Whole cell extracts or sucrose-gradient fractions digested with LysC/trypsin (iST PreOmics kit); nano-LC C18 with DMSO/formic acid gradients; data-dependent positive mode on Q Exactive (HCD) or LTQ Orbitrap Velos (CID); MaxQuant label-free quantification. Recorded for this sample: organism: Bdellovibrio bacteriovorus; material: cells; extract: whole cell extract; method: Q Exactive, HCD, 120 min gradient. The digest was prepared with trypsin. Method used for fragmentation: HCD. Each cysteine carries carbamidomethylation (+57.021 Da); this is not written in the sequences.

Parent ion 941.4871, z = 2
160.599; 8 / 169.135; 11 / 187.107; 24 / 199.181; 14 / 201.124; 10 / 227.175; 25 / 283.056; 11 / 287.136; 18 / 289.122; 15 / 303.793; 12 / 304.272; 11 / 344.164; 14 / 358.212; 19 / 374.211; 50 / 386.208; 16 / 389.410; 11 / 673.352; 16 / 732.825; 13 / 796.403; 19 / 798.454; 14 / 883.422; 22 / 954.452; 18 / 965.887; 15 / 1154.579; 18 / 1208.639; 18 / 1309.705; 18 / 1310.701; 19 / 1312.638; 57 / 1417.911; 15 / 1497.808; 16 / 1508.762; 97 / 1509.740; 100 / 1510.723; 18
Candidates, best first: {"LIM[+15.9949]PVGTSLAYTDQQTK": "fairly confident, 90%"}
Modifications: oxidation on M3
Elemental formula: C82H136N20O28S
Theoretical neutral mass: 1880.9554 Da
Cleavages seen: 6 of 16
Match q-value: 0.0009
Fragment ions:
| m/z | ion |
|---|---|
| 199.181 | a2 |
| 201.124 | int(SL) |
| 227.175 | b2 |
| 344.164 | int(M[+15.9949]PV) |
| 358.212 | y3-H2O |
| 374.211 | b3 |
| 883.422 | y7 |
| 954.452 | y8 |
| 1154.579 | y10 |
| 1312.638 | y12 |
| 1508.762 | y14 |